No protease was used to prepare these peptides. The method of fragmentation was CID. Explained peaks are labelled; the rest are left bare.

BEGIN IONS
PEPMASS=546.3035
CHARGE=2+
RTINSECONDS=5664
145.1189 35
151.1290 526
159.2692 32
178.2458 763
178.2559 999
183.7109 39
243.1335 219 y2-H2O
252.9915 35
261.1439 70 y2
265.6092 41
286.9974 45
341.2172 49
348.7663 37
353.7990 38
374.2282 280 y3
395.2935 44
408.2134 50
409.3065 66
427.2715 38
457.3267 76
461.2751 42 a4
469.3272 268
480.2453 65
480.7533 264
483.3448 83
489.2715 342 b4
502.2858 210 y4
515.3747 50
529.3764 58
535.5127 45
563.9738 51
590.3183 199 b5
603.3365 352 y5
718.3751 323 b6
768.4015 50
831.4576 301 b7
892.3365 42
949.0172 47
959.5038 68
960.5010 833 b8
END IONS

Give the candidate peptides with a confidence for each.
FLDLTQLEL, very high

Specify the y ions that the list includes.
y2, y3, y4 and y5.

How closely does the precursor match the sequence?
+1.3 ppm, based on a calculated m/z of 546.3028.

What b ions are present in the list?
b4, b5, b6, b7 and b8.

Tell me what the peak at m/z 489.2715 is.
At m/z 489.2715 the ion is b4, which denotes the first 4 residues (FLDL), charge 1+.